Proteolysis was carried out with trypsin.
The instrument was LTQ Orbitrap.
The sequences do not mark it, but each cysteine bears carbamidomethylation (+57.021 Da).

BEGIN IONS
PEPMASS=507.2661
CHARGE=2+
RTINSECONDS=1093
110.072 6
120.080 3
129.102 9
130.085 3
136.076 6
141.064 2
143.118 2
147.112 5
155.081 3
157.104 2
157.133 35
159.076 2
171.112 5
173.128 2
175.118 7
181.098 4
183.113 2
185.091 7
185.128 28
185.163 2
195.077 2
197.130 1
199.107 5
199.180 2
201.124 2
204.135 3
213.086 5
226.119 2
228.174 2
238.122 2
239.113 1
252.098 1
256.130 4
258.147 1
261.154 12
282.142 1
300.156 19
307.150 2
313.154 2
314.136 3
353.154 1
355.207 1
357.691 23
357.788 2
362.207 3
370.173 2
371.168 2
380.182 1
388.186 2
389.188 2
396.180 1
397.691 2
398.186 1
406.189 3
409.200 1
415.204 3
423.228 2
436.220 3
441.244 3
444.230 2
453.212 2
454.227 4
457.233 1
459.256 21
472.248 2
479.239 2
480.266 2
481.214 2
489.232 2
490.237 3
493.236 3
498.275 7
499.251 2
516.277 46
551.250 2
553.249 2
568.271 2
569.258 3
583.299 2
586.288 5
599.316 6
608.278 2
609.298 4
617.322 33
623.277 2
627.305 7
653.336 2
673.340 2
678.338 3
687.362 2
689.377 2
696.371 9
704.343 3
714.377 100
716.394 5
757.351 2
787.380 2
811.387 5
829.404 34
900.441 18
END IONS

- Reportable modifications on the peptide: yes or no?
  Modifications to report: none.

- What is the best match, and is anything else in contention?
  LADPTGPTGGK, probability 0.99

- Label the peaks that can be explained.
  714.377 -> y8, 516.277 -> y6, 157.133 -> a2, 829.404 -> y9, 617.322 -> y7, 185.128 -> b2, 357.691 -> y8(2+), 459.256 -> y5, 300.156 -> b3, 900.441 -> y10, 261.154 -> y3, 696.371 -> y8-18, 129.102 -> y1-18, 185.091 -> int. DP-28, 599.316 -> y7-18, 171.112 -> int. PT-28, 199.107 -> int. PT, 811.387 -> y9-18, 213.086 -> int. DP, 147.112 -> y1, 454.227 -> int. PTGPT, 256.130 -> int. PTG, 181.098 -> int. PT-18, 441.244 -> y5-18, 415.204 -> y9(2+), 155.081 -> int. GP, 362.207 -> y4, 130.085 -> y1-17, 314.136 -> int. DPT, 204.135 -> y2, 159.076 -> int. TG, 499.251 -> y6-17, 141.064 -> int. TG-18, 282.142 -> b3-18